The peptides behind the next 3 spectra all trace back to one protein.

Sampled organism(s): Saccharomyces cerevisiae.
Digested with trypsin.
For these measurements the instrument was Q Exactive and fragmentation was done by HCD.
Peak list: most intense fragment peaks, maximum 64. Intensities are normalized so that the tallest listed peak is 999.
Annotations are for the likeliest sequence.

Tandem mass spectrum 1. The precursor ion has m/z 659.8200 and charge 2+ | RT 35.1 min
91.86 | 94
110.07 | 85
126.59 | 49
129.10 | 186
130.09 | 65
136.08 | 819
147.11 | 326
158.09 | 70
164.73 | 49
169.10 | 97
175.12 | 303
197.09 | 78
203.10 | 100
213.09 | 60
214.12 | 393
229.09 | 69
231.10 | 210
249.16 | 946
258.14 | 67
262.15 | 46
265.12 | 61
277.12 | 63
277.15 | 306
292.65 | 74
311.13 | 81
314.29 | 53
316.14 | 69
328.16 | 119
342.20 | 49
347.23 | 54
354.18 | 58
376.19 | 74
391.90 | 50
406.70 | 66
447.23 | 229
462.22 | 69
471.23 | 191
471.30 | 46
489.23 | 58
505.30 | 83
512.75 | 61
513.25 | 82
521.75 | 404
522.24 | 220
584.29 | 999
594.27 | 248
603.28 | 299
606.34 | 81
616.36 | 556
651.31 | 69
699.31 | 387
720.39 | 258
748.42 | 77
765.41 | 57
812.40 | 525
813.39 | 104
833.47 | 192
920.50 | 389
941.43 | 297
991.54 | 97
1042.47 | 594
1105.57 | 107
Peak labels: y5 = 584.29; a2 = 249.16; Imm-Y = 136.08; y9 = 1042.47; y7 = 812.40; y9^2 = 521.75; y6 = 699.31; b2 = 277.15; y1 = 175.12; y10^2 = 603.28; y8 = 941.43; y10-18^2 = 594.27; y4 = 447.23; internal TE = 231.10; y8^2 = 471.23; internal TE-28 = 203.10; Imm-H = 110.07; y3 = 376.19; y5^2 = 292.65; y1-17 = 158.09; p-17^2 = 651.31; y8-18^2 = 462.22; y7^2 = 406.70; internal YT = 265.12; y9-18^2 = 512.75; internal TE-18 = 213.09; b4-18 = 489.23; y2 = 262.15
Candidate: IYTELDHANSR
Probability: 0.99

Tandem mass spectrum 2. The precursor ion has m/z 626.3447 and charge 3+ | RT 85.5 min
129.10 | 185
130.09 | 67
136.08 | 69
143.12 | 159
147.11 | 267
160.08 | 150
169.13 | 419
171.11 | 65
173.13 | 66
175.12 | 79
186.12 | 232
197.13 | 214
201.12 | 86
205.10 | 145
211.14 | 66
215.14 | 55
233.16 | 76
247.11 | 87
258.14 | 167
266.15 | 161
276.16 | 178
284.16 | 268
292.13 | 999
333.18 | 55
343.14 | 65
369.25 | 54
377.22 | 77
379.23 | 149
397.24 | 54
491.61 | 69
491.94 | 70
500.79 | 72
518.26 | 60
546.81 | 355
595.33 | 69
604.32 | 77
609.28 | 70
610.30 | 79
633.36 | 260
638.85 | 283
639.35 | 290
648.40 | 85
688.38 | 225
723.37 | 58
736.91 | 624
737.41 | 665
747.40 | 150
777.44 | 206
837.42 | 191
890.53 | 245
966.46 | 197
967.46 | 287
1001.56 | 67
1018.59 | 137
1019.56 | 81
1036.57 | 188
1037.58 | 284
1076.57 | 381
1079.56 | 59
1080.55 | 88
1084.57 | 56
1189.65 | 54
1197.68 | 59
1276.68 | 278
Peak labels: b3 = 292.13; y14^2 13C = 737.41; y14^2 = 736.91; y10 = 1076.57; y12^2 13C = 639.35; y12^2 = 638.85; y12 = 1276.68; internal PVS = 284.16; y1 = 147.11; y5 = 633.36; y1-18 = 129.10; y2 = 276.16; y2-18 = 258.14; internal PVS-18 = 266.15; y6 = 747.40; y9 = 1019.56; y11^2 = 595.33; y1-17 = 130.09; internal IPVS = 397.24; y11 = 1189.65
Candidate: SGFIPVSIGGSKNPFIEK
Probability: 0.99

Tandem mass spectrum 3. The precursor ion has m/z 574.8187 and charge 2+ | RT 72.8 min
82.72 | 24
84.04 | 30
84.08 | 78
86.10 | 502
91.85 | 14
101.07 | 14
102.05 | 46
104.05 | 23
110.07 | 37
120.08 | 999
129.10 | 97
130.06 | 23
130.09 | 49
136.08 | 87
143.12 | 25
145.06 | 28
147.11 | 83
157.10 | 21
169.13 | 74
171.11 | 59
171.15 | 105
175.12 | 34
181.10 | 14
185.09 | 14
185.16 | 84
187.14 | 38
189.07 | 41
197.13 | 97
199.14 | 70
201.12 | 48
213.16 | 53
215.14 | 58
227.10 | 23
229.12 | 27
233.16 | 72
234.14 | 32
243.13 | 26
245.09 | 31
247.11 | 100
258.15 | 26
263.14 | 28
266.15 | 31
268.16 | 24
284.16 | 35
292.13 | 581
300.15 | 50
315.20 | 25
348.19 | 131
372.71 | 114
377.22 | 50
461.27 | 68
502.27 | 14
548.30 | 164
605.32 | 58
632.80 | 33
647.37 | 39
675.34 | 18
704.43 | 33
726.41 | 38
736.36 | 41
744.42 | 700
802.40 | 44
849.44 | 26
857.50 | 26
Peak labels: Imm-F = 120.08; y8 = 744.42; b3 = 292.13; Imm-L/I = 86.10; y6 = 548.30; y4 = 348.19; y8^2 = 372.71; internal PV = 197.13; y1-18 = 129.10; y1 = 147.11; Imm-K-17 = 84.08; internal PV-28 = 169.13; y5 = 461.27; internal IG = 171.11; y1-17 = 130.09; internal SI = 201.12; y7 = 647.37; y8-18 = 726.41; internal PVS = 284.16; y2 = 234.14; internal PVS-18 = 266.15; b2 = 145.06; y9 = 857.50; internal SIG = 258.15; internal IG-28 = 143.12; b5 = 502.27
Candidate: SGFIPVSIGGSK
Probability: 0.99

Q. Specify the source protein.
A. Phosphomevalonate kinase (ERG8, P24521).

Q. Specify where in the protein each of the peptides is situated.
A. SGFIPVSIGGSK (75-86), SGFIPVSIGGSKNPFIEK (75-92), IYTELDHANSR (298-308).

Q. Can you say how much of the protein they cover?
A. The sequence coverage is 29 of 451 residues, equal to 6%.